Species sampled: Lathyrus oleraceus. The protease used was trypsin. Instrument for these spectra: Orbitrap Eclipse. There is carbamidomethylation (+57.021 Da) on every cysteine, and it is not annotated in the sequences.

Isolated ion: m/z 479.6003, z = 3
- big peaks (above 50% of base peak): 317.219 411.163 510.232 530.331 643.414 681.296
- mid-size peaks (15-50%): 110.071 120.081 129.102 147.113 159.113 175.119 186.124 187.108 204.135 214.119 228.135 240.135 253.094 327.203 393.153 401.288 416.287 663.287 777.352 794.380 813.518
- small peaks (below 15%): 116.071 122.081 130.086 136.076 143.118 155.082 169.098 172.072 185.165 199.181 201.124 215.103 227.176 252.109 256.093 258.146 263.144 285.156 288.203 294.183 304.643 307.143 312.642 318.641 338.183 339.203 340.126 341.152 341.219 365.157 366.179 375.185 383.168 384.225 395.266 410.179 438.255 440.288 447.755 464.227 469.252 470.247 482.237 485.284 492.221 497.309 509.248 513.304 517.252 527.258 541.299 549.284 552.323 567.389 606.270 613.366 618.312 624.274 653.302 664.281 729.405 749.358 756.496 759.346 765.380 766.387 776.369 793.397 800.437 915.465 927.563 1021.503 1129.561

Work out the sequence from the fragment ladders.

The neutral mass is 1435.779 Da for the 3+ precursor at m/z 479.6003.

y series, C-terminal end first, starting from the mass of water plus a proton (19.018):
y1 147.113: +128.095 = K
y2 204.135: +57.022 = G
y3 317.219: +113.084 = L/I
y4 416.287: +99.068 = V
y5 530.331: +114.044 = N
y6 643.414: +113.083 = L/I
y7 756.496: +113.082 = L/I
y8 813.518: +57.022 = G
y9 927.563: +114.045 = N
Subtract the last y ion from the whole peptide (MH+): 509.22 = a gap, left open

b ladder as read from the N-terminus, with a proton (1.007) as the base:
b2 253.094: +252.087 = a gap that may be D + H (this step gives no order)
b3 340.126: +87.032 = S
b4 411.163: +71.037 = A
b5 510.232: +99.069 = V
b6 624.274: +114.042 = N
b7 681.296: +57.022 = G
b8 794.380: +113.084 = L/I
b10 1021.503: +227.123 = a gap that may be A + R, or L/I + N, or Q + V (this step gives no order)

Reading, N- to C-terminus: [252.087]SAVNGLLNVLGK (unresolved stretches are given as masses). Leu and Ile weigh the same, so both are written L.

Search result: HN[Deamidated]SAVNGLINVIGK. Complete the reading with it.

252.087 Da is HN[Deamidated], whose residues add up to 252.086.
Whole peptide: calculated 1435.778 Da, measured 1435.779.

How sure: near certain, 98%
Ion assignments: 643.414 is y6 | 681.296 is b7 | 510.232 is b5 | 411.163 is b4 | 530.331 is y5 | 317.219 is y3 | 204.135 is y2 | 327.203 is internal-INV | 159.113 is y3^2+ | 228.135 is internal-IN | 129.102 is y1-H2O | 186.124 is y2-H2O | 777.352 is b8-NH3 | 253.094 is b2 | 794.380 is b8 | 110.071 is H immonium | 416.287 is y4 | 393.153 is b4-H2O | 813.518 is y8 | 663.287 is b7-H2O | 240.135 is internal-SAV-H2O | 147.113 is y1 | 187.108 is y2-NH3 | 214.119 is internal-VN | 482.237 is a5 | 130.086 is y1-NH3 | 341.152 is b7^2+ | 766.387 is a8 | 199.181 is internal-LI-CO | 492.221 is b5-H2O | 513.304 is y5-NH3 | 756.496 is y7 | 776.369 is b8-H2O | 624.274 is b6 | 440.288 is internal-LINV | 653.302 is a7 | 340.126 is b3 | 285.156 is internal-AVN | 384.225 is internal-VNGL | 172.072 is internal-NG | 927.563 is y9 | 383.168 is a4 | 312.642 is b6^2+ | 1021.503 is b10 | 258.146 is internal-SAV | 341.219 is internal-LIN | 227.176 is internal-LI